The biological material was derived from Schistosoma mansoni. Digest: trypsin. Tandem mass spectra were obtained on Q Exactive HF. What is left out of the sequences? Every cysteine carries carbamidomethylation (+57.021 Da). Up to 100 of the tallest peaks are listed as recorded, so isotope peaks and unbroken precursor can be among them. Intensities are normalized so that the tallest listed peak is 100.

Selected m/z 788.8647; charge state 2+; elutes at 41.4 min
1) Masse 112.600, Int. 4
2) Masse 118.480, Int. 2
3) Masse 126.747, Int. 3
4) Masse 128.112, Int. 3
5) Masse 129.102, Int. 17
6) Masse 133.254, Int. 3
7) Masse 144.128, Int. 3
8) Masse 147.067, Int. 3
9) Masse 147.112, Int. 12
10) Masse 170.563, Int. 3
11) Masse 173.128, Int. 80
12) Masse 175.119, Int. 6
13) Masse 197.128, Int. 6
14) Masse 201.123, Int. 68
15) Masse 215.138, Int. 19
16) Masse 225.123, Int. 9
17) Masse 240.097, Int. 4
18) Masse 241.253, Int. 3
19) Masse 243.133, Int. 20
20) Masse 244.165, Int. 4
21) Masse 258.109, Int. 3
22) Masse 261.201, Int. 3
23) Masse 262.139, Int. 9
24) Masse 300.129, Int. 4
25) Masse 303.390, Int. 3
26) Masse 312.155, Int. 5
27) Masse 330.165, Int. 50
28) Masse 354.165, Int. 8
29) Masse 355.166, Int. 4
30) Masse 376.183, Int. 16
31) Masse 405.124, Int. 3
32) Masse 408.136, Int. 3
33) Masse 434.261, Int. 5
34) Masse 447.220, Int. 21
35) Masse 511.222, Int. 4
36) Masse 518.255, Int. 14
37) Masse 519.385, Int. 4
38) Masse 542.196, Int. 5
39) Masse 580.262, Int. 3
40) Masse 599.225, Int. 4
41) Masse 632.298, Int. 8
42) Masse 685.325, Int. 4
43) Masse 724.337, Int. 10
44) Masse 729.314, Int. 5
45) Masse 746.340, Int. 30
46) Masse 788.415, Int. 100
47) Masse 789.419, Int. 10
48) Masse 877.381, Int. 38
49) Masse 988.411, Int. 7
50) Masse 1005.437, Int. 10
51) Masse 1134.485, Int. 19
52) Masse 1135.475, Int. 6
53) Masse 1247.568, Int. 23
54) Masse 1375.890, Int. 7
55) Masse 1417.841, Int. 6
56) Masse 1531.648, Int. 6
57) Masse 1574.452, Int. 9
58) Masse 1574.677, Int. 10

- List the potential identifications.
  - SLELEQMNNAANDK (confidence 99%)

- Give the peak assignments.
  {"147.11": "y1 +K", "262.14": "y2 +D", "376.18": "y3 +N", "447.22": "y4 +A", "518.26": "y5 +A", "632.30": "y6 +N", "746.34": "y7 +N", "877.38": "y8 +M", "1005.44": "y9 +Q", "1134.49": "y10 +E", "1247.57": "y11 +L", "201.12": "b2 +SL", "330.17": "b3 +E", "129.10": "y1-H2O", "729.31": "y7-NH3", "988.41": "y9-NH3", "312.16": "b3-H2O", "173.13": "a2", "215.14": "int(LE-CO)", "225.12": "int(LE-H2O)", "240.10": "int(EQ-H2O)", "243.13": "int(LE)", "258.11": "int(EQ)", "300.13": "int(NNA)"}

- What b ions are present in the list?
  b2 and b3.

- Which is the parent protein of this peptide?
  Dynein heavy chain, cytoplasmic (A0A3Q0KQP0), residues 3299 to 3312; number of other genes with the same peptide: 3.